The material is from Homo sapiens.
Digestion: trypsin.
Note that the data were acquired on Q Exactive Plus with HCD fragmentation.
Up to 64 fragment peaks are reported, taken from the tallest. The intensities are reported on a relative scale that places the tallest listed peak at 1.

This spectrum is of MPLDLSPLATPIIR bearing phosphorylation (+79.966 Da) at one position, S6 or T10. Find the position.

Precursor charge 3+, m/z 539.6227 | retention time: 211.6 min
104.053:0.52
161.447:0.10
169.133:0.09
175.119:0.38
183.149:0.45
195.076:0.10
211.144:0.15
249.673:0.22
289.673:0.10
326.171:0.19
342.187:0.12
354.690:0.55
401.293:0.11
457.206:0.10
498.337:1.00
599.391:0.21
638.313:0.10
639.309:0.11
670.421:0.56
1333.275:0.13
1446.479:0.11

A modification at S6 accounts for y5 at 599.391 and y6 at 670.421, whereas one at T10 does not. The site of modification is S6; the peptide is MPLDLS(ph)PLATPIIR.

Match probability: 99%
Fragment matches: 498.34: y4; 670.42: y6; 104.05: M immonium; 183.15: internal PL-CO; 175.12: y1; 249.67: y4(2+); 599.39: y5; 326.17: internal PLD; 211.14: internal PL; 342.19: b3; 639.31: b6-H3PO4; 401.29: y3; 457.21: b4